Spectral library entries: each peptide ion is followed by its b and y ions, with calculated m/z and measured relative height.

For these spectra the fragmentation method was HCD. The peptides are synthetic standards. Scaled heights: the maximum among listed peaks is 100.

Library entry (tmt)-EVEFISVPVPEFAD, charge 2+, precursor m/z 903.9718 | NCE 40
134.045 3 y1
205.082 14 y2
352.150 15 y3
359.213 40 b1
458.281 28 b2
481.193 2 y4
578.246 24 y5
587.324 100 b3
734.392 88 b4
847.476 47 b5
934.508 49 b6
1033.577 8 b7
1229.698 2 b9

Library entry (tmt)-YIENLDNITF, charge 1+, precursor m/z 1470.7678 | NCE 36
393.234 100 b1
506.318 45 b2
635.360 66 b3
749.403 66 b4
862.487 18 b5
977.514 68 b6
1091.557 35 b7
1204.641 2 b8

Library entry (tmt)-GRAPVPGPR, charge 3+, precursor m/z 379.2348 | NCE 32
175.119 24 y1
213.627 10 y4++
222.150 28 b2++
257.669 5 b3++
272.172 5 y2
287.192 2 b1
306.195 5 b4++
329.193 10 y3
355.729 16 b5++
404.256 7 b6++
426.246 100 y4
432.766 44 b7++
443.293 1 b2
481.293 4 b8++
525.314 6 y5
622.367 26 y6
693.404 15 y7
710.451 5 b5
864.525 2 b7

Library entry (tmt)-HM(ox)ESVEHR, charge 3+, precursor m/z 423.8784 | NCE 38
156.593 3 y2++
175.119 55 y1
184.118 24 b1++
257.636 23 b2++
270.648 2 y4++
312.178 60 y2
322.157 16 b3++
365.673 8 b4++
367.229 100 b1
441.220 39 y3
514.265 7 b2
540.289 27 y4
627.321 36 y5
643.307 3 b3
730.339 3 b4
756.363 13 y6

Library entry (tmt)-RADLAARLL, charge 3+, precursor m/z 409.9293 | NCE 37
132.102 6 y1
193.639 11 b1++
229.158 3 b2++
245.186 4 y2
286.671 100 b3++
343.213 6 b4++
378.732 16 b5++
386.271 1 b1
401.287 3 y3
414.250 11 b6++
472.324 14 y4
543.361 23 y5
572.335 1 b3
656.445 12 y6
756.457 1 b5
771.472 1 y7
827.494 1 b6
842.509 1 y8

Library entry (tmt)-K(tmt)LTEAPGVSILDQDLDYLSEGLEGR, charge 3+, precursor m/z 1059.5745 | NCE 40
175.119 15 y1
232.140 39 y2
294.218 5 b1++
350.760 8 b2++
361.183 7 y3
401.284 14 b3++
465.805 74 b4++
474.267 4 y4
501.323 69 b5++
531.289 42 y5
549.850 17 b6++
578.361 100 b7++
587.428 28 b1
627.895 42 b8++
660.331 8 y6
671.411 50 b9++
700.512 15 b2
727.953 4 b10++
747.363 30 y7
801.560 12 b3
842.008 5 b12++
860.447 18 y8
930.602 61 b4
963.551 2 b14++
1001.640 58 b5
1023.511 59 y9
1098.692 3 b6
1138.537 20 y10
1155.714 15 b7
1251.622 25 y11
1341.814 9 b9
1366.649 9 y12
1454.898 2 b10
1494.707 8 y13
1609.734 7 y14
1722.818 4 y15

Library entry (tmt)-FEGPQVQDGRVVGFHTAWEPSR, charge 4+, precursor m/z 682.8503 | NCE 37
175.119 26 y1
262.151 2 y2
337.666 2 y5++
359.204 73 y3
377.239 9 b1
488.246 23 y4
492.238 6 y8++
506.281 22 b2
563.303 47 b3
628.330 12 b15+++
647.662 11 y17+++
660.355 2 b4
662.013 22 b16+++
672.349 11 b10++
674.326 82 y5
685.692 5 b17+++
721.883 5 b11++
745.363 65 y6
771.417 11 b12++
784.721 6 y21+++
788.414 25 b5
790.732 3 b19+++
799.928 70 b13++
846.410 56 y7
857.426 6 y15++
873.462 100 b14++
887.482 8 b6
921.456 11 y16++
941.992 4 b15++
970.990 6 y17++
983.469 2 y8
1130.568 12 b8

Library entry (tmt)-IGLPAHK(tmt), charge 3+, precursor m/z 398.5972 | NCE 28
257.171 100 y2++
292.690 5 y3++
341.216 28 y4++
343.254 3 b1
376.276 68 y1
400.276 19 b2
409.758 8 b6++
426.269 2 y6++
513.360 95 b3
584.372 16 y3
610.413 4 b4
681.450 49 b5

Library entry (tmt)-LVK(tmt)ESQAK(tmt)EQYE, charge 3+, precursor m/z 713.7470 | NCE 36
148.060 12 y1
311.124 33 y2
343.254 100 b1
400.294 38 b3++
442.323 65 b2
464.815 90 b4++
508.331 38 b5++
572.361 81 b6++
607.879 42 b7++
786.508 21 b8++
849.459 46 y10++
851.029 23 b9++
898.993 60 y11++
915.059 17 b10++
925.483 35 y5
996.520 44 y6
1015.655 8 b5
1124.578 17 y7
1143.714 19 b6
1211.611 44 y8
1214.751 15 b7
1340.653 15 y9

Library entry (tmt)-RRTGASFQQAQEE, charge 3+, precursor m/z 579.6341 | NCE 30
148.060 30 y1
277.103 13 y2
405.162 5 y3
429.759 1 b6++
476.199 1 y4
503.293 4 b7++
567.323 36 b8++
631.352 68 b9++
666.870 91 b10++
730.900 100 b11++
795.421 32 b12++

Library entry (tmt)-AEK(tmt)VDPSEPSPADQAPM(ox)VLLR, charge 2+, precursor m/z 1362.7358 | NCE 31
175.119 4 y1
301.207 1 b1
401.287 1 y3
430.250 2 b2
744.444 3 y6
787.508 6 b3
815.481 1 y7
886.576 8 b4
943.539 15 y8
991.018 1 b15++
1001.603 100 b5
1058.566 1 y9
1148.114 3 y19++
1185.688 1 b7
1212.636 3 y20++
1219.138 1 b19++
1226.656 2 y11
1314.731 15 b8
1410.741 7 y13
1498.815 2 b10
1723.868 21 y16
1781.932 7 b13
1838.895 1 y17

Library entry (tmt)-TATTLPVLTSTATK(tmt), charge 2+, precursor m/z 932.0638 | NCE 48
331.218 79 b1
376.276 42 y1
402.255 79 b2
477.323 32 y2
503.303 100 b3
548.361 18 y3
604.350 87 b4
649.408 12 y4
717.434 37 b5
736.440 13 y5
814.487 3 b6
837.488 8 y6
913.556 5 b7
950.572 4 y7
1026.640 1 b8
1146.693 3 y9

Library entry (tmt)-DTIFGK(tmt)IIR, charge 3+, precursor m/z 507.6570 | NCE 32
175.119 59 y1
288.203 3 y2
345.197 16 b1
401.287 2 y3
408.287 4 y5++
446.245 14 b2
481.821 7 y6++
538.363 8 y7++
559.329 25 b3
560.842 77 b6++
588.887 52 y8++
617.384 100 b7++
673.926 98 b8++
706.397 4 b4
815.566 3 y5
962.635 3 y6

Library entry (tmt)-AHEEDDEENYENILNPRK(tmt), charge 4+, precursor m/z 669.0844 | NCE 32
219.637 8 b2++
284.158 18 b3++
301.207 6 b1
315.218 6 y3++
348.679 27 b4++
372.240 12 y4++
376.276 4 y1
406.193 38 b5++
428.782 15 y5++
438.266 26 b2
459.268 2 y9+++
463.706 100 b6++
485.324 10 y6++
528.228 59 b7++
542.345 47 y7++
567.309 11 b3
592.749 37 b8++
606.867 75 y8++
629.430 3 y3
649.770 27 b9++
688.398 57 y9++
696.351 7 b4
731.302 5 b10++
743.473 2 y4
745.420 56 y10++
795.823 1 b11++
809.941 25 y11++
811.378 7 b5
874.462 8 y12++
926.405 7 b6
931.976 5 y13++
989.489 5 y14++
1054.011 1 y15++
1055.448 5 b7
1184.490 3 b8
1298.533 1 b9